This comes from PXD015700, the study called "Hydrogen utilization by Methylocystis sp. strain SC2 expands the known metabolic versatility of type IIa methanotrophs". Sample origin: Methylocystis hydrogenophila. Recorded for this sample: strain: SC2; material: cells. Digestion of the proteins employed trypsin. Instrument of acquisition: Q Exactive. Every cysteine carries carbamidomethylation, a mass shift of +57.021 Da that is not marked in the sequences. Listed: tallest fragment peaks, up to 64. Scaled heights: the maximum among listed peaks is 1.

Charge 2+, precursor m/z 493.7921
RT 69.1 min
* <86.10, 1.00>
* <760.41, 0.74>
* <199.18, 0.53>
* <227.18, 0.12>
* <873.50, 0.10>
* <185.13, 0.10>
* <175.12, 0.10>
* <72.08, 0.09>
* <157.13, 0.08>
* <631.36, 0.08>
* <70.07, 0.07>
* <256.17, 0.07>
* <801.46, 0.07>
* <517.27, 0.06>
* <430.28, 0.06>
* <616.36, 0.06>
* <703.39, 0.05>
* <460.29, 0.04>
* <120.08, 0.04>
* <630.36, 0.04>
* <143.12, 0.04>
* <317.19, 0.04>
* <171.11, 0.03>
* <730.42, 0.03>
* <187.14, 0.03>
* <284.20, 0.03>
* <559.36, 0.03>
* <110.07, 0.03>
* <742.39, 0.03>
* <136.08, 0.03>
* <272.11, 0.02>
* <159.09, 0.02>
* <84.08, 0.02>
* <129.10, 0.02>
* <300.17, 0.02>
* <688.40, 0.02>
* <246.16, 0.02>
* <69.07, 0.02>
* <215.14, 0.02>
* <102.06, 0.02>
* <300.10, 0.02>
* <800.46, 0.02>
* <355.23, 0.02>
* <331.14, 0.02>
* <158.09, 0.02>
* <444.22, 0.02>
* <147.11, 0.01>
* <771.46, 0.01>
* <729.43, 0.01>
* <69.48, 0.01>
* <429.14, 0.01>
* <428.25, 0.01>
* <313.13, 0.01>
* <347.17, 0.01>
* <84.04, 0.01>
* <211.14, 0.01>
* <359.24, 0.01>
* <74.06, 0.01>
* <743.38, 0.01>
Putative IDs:
- IIGSWLAAR (99%)
PTMs: none; Elemental formula: C46H75N13O11; Matched intensity: 77%; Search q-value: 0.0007; Neutral mass: 985.570 Da; Stretches of unproven order: none
Fragment ions: 86.10 Imm-L/I, 143.12 int. IG-CO, 157.13 int. LA-CO, 158.09 y1-NH3, 159.09 Imm-W, 171.11 int. IG, 175.12 y1, 185.13 int. LA, 199.18 a2, 227.18 b2, 246.16 y2, 256.17 int. LAA, 284.20 b3, 300.17 y3-NH3, 313.13 int. GSW-H2O, 317.19 y3, 331.14 int. GSW, 428.25 y8-H2O++, 430.28 y4, 444.22 int. IGSW, 616.36 y5, 703.39 y6, 742.39 y7-H2O, 743.38 y7-NH3, 760.41 y7, 873.50 y8